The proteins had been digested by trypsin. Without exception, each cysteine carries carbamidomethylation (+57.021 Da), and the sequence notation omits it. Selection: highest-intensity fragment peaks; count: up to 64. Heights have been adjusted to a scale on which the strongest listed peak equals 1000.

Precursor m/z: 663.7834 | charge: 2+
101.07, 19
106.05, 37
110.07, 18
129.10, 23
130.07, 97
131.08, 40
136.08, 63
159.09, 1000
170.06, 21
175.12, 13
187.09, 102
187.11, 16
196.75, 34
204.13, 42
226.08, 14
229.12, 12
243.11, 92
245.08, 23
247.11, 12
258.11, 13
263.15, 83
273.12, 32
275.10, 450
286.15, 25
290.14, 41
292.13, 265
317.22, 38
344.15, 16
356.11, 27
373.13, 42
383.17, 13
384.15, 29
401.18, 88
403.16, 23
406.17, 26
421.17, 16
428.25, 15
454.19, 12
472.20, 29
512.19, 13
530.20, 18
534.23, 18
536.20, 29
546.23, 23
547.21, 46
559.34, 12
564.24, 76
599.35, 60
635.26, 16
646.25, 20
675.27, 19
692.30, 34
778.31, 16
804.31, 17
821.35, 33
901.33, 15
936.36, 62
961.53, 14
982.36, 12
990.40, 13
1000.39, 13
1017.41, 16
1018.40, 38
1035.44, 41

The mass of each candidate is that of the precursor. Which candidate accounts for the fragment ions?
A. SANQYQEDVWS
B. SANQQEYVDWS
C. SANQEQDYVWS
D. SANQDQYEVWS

The answer is SANQYQEDVWS, option A. Compare the matched b and y ions: 10 for A, 6 for B, 6 for C and 6 for D.

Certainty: 99%
What each peak is: 101.07 immonium Q, 106.05 y1+, 131.08 a2+, 136.08 immonium Y, 159.09 immonium W, 243.11 internal-NQ, 245.08 internal-ED, 258.11 internal-QE, 273.12 b3+, 286.15 internal-VW, 292.13 y2+, 344.15 internal-EDV, 373.13 internal-QED, 383.17 b4-H2O+, 384.15 b4-NH3+, 401.18 b4+, 403.16 internal-YQE-H2O, 406.17 internal-NQY, 421.17 internal-YQE, 472.20 internal-QEDV, 534.23 internal-NQYQ, 536.20 internal-YQED, 546.23 b5-H2O+, 547.21 b5-NH3+, 564.24 b5+, 635.26 y5+, 675.27 b6-NH3+, 692.30 b6+, 804.31 b7-NH3+, 821.35 b7+, 936.36 b8+, 1018.40 b9-NH3+, 1035.44 b9+